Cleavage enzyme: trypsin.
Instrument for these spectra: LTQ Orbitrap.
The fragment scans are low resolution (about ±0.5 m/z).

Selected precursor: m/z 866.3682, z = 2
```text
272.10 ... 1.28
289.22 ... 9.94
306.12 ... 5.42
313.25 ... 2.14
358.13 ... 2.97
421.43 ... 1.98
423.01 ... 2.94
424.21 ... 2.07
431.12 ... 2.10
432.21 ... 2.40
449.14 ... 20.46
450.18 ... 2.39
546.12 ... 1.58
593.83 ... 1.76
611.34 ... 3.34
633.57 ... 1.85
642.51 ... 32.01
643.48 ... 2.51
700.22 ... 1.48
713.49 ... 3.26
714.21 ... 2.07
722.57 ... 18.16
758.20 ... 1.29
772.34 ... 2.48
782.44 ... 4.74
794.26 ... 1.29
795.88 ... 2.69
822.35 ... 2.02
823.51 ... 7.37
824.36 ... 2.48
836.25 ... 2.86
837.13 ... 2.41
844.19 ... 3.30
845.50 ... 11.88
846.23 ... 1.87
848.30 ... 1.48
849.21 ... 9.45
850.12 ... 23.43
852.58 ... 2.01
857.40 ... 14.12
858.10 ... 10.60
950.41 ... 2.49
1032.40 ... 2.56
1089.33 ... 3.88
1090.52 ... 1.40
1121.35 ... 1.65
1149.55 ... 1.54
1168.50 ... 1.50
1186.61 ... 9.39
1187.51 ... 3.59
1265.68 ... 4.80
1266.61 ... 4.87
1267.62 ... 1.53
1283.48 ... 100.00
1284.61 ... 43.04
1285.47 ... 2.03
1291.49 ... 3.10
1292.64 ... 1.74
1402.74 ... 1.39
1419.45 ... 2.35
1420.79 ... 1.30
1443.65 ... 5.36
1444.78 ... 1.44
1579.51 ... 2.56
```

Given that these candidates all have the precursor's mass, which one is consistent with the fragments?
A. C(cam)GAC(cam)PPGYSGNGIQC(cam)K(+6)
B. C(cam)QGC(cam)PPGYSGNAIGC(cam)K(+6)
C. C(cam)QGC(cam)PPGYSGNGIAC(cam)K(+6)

A fits best.

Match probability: 99%
Fragment ions: 289.22 = b3, 313.25 = y2, 431.12 = b4-H2O, 449.14 = b4, 450.18 = b4 isotope, 611.34 = y5, 642.51 = y12²⁺, 700.22 = b7, 722.57 = y13²⁺, 782.44 = y7, 857.40 = p-H2O²⁺, 858.10 = p-NH3²⁺, 950.41 = b9, 1032.40 = y9, 1186.61 = y11, 1187.51 = y11 isotope, 1265.68 = y12-H2O, 1266.61 = y12-NH3, 1267.62 = y12-NH3 isotope, 1283.48 = y12, 1284.61 = y12 isotope, 1291.49 = b13, 1292.64 = b13 isotope, 1419.45 = b14, 1443.65 = y13, 1444.78 = y13 isotope, 1579.51 = b15